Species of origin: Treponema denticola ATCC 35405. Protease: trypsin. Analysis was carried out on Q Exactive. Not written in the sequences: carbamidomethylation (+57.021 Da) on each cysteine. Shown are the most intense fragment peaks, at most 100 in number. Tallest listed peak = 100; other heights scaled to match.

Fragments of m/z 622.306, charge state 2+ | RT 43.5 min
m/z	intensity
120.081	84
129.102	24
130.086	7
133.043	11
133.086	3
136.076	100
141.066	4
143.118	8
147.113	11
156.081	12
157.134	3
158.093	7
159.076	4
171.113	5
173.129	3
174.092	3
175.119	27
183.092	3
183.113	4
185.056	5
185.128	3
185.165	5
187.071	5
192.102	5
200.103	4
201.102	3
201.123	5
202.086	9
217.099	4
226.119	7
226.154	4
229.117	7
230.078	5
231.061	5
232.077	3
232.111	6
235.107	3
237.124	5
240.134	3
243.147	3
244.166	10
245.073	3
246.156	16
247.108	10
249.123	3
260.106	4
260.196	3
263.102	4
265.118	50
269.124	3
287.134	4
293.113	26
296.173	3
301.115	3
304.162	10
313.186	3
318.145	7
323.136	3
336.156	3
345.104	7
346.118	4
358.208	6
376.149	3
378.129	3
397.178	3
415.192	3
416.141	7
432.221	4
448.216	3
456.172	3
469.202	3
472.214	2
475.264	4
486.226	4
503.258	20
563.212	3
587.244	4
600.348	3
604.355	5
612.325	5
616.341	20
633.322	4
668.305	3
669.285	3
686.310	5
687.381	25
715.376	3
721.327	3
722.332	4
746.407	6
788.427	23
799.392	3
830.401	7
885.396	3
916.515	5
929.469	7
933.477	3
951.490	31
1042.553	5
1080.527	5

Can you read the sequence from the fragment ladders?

The precursor has m/z 622.306 and charge 2+, which gives a neutral mass of 1242.597 Da.

y series | from C-terminus | start H2O + H+ (19.018):
y1 175.119: +156.101 = R
y2 304.162: +129.043 = E
y3 432.221: +128.059 = Q
y4 503.258: +71.037 = A
y5 616.341: +113.083 = L/I
y6 687.381: +71.040 = A
y7 788.427: +101.046 = T
y8 951.490: +163.063 = Y
y9 1080.527: +129.037 = E
What remains between the final y ion and the whole peptide (MH+)? 163.08 = Y

b series (read from the N-terminus; start 1.007, a proton):
b2 293.113: +292.106 = a gap (could be E + Y, in either order)
b3 456.172: +163.059 = Y

matched_peptide = YEYTAIAQER; calculated_mass = 1242.588 Da. Telling L from I takes more than these masses.

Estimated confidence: 90%
Fragment assignments: 136.076 [imm(Y)]; 157.134 [internal AI-CO]; 158.093 [y1-NH3+]; 175.119 [y1+]; 185.128 [internal AI]; 200.103 [internal AQ]; 265.118 [a2+]; 287.134 [y2-NH3+]; 293.113 [b2+]; 304.162 [y2+]; 313.186 [internal IAQ]; 318.145 [internal YTA-H2O]; 336.156 [internal YTA]; 415.192 [y3-NH3+]; 432.221 [y3+]; 456.172 [b3+]; 486.226 [y4-NH3+]; 503.258 [y4+]; 616.341 [y5+]; 687.381 [y6+]; 788.427 [y7+]; 933.477 [y8-H2O+]; 951.490 [y8+]; 1080.527 [y9+]